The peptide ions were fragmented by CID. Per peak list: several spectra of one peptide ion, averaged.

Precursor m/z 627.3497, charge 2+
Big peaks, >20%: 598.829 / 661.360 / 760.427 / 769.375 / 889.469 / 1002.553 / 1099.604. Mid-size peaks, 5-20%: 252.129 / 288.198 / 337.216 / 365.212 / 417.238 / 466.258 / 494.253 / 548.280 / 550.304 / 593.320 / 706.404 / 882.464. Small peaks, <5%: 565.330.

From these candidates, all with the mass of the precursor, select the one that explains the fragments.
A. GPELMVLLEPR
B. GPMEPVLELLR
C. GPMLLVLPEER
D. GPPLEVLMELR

GPPLEVLMELR (D). How many b and y ions match? 3 for A, 4 for B, 3 for C and 15 for D.

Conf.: confident
Fragment matches: 288.198 [y2] | 417.238 [y3] | 548.280 [y4] | 661.360 [y5] | 760.427 [y6] | 889.469 [y7] | 1002.553 [y8] | 1099.604 [y9] | 550.304 [y9^2+] | 598.829 [y10^2+] | 252.129 [b3] | 365.212 [b4] | 494.253 [b5] | 593.320 [b6] | 706.404 [b7] | 337.216 [a4] | 466.258 [a5] | 565.330 [a6]